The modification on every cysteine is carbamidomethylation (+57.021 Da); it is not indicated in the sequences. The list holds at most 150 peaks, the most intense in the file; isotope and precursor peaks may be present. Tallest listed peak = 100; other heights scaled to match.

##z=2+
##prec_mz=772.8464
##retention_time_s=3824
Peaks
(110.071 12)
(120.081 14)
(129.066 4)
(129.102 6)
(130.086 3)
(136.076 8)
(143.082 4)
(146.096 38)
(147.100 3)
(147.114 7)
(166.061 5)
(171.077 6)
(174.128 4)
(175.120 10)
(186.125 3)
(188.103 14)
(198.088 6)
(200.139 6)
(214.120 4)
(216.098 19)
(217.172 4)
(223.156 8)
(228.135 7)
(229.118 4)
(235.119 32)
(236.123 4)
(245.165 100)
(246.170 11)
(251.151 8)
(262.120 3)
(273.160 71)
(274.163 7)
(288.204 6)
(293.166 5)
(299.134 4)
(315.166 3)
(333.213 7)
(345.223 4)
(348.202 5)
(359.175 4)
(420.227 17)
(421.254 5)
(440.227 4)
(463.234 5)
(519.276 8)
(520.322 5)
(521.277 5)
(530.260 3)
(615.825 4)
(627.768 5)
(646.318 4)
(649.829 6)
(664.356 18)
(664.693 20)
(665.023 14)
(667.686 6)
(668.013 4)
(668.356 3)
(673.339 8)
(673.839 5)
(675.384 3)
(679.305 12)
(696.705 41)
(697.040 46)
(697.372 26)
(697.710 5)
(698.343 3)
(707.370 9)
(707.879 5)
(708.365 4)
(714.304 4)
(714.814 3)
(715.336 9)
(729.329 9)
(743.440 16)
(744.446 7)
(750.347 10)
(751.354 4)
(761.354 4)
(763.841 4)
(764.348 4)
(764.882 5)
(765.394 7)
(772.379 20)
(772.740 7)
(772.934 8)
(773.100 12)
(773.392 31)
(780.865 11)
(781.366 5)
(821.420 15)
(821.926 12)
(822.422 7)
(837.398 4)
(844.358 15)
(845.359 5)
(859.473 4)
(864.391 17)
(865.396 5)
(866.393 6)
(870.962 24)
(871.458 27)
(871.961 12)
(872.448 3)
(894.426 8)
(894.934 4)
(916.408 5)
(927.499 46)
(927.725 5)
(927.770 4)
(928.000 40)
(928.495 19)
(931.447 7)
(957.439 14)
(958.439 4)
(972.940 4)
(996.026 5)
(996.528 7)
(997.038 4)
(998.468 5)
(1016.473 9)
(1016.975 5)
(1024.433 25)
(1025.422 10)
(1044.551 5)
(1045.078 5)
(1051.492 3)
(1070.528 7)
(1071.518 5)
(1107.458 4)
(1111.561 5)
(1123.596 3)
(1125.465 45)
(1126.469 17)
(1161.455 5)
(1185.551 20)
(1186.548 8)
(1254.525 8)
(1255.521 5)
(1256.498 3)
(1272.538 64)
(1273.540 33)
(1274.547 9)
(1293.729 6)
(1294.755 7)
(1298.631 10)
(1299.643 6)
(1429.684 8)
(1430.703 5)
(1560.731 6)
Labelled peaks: y1 147.114 | y3 333.213 | y5 519.276 | y6 679.305 | y7 750.347 | y8 864.391 | y9 1024.433 | y10 1125.465 | y11 1272.538 | b2 273.160 | b3 420.227 | b4 521.277 | b7 866.393 | y1-H2O 129.102 | y1-NH3 130.086 | y10-H2O 1107.458 | y11-H2O 1254.525 | y11-H2O++ 627.768 | a2 245.165 | p-H2O++ 763.841 | F immonium 120.081 | a2 iso1 246.170 | b2 iso1 274.163 | y7 iso1 751.354 | p-H2O++ iso1 764.348 | y8 iso1 865.396 | y10 iso1 1126.469 | y11-H2O iso1 1255.521 | y11 iso1 1273.540 | y11 iso2 1274.547
Best candidate: (+26.02)-VFFTCNACGESVK (0.75)
Observed mass: 1543.678 Da

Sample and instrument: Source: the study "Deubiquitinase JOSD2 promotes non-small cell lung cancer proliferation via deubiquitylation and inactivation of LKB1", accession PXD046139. Sample from Homo sapiens. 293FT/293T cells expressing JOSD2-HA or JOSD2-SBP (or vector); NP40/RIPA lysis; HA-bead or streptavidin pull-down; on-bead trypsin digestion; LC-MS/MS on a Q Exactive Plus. Recorded for this sample: material: cell lysate affinity pull-down. The protease here was trypsin. The peptide ions were fragmented by HCD; the mass spectrometer was Q Exactive Plus.